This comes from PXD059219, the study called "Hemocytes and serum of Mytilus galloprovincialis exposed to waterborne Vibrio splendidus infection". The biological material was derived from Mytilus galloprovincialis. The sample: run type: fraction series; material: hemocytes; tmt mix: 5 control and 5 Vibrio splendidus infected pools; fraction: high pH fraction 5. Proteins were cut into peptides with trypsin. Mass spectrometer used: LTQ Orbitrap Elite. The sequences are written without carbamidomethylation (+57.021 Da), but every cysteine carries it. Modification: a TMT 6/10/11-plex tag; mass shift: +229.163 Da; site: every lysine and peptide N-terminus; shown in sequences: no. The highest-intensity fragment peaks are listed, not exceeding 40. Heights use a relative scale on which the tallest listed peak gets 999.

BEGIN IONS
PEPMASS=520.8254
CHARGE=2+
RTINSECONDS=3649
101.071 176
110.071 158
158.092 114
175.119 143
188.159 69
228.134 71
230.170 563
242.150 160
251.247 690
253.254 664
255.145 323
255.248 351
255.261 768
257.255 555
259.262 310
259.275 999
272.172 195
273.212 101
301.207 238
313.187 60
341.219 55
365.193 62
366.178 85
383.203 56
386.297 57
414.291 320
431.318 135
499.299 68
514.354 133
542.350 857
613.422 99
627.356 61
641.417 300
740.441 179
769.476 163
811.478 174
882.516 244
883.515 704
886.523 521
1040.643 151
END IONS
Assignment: ALQVQPR
Match confidence: secure
Chemical formula: C43[13C]4H82N13[15N]O12 | Calculated monoisotopic mass: 1039.6341 Da | Intensity explained: 39% | Bonds covered: 6 of 6
Fragment ions: 101.071: immonium Q; 158.092: y1-NH3; 175.119: y1; 230.170: cleaved tag; 255.145: y2-NH3; 272.172: y2; 273.212: a1; 301.207: b1; 341.219: LQV internal; 383.203: y3-NH3; 386.297: a2; 414.291: b2; 499.299: y4; 514.354: a3; 542.350: b3; 613.422: a4; 627.356: y5; 641.417: b4; 740.441: y6; 769.476: b5; 1040.643: parent